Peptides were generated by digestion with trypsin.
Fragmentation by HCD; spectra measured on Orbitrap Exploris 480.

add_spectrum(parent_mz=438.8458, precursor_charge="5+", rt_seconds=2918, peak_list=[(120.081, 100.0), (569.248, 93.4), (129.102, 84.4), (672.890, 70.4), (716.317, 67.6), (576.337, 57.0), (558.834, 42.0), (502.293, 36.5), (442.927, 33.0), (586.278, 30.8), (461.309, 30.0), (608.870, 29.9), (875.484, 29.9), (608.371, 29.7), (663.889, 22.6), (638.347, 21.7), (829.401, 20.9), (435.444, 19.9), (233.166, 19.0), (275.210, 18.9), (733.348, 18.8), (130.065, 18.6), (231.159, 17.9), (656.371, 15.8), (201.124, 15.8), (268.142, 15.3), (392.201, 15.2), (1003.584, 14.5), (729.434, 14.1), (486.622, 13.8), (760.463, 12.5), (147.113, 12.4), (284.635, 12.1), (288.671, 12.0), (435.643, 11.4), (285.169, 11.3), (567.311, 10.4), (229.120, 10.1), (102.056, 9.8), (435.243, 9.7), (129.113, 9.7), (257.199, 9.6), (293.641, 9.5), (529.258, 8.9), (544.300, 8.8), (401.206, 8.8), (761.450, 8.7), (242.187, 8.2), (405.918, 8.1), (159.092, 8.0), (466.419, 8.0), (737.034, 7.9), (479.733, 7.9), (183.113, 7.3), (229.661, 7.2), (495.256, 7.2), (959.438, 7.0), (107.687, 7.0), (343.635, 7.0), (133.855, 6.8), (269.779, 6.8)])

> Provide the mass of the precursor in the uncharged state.
A neutral mass of 2189.193 Da follows from (m/z − 1.00728) × 5.

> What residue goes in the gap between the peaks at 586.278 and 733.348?
The gap comes to 147.070. The residue that fits is phenylalanine (F), residue mass 147.068.

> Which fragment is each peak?
y1 147.113 | y2 275.210 | y4 461.309 | y4++ 231.159 | y5 576.337 | y5++ 288.671 | y7 760.463 | y8 875.484 | y9 1003.584 | y9++ 502.293 | y10++ 558.834 | y11++ 608.371 | y11+++ 405.918 | y12++ 672.890 | y13++ 729.434 | y13+++ 486.622 | b2 285.169 | b4 586.278 | b4++ 293.641 | b5 733.348 | y1-H2O 129.102 | y2-H2O 257.199 | y12-H2O++ 663.889 | b2-NH3 268.142 | b4-NH3 569.248 | b4-H2O++ 284.635 | b5-NH3 716.317 | b6-NH3 829.401 | b7-NH3++ 479.733 | b8-NH3++ 529.258 | p-H2O^5 435.243 | p-NH3^5 435.444 | internal-EV-CO 201.124 | internal-EV 229.120 | internal-LK 242.187 | Imm-E 102.056 | Imm-F 120.081 | Imm-R 129.113 | Imm-W 159.092 | p-NH3^5 isotope 435.643 | y11++ isotope 608.870

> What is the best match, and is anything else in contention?
  QRWDFIEVLKDALDSVKK 99%

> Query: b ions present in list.
b2, b4 and b5.

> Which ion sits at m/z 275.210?
The peak at m/z 275.210 comes from y2, that is, the last 2 residues (KK), charge 1+.

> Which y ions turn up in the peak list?
y1, y2, y4, y5, y7, y8, y9, y10, y11, y12 and y13.

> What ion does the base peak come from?
That's Imm-F at m/z 120.081, in other words the immonium ion of phenylalanine.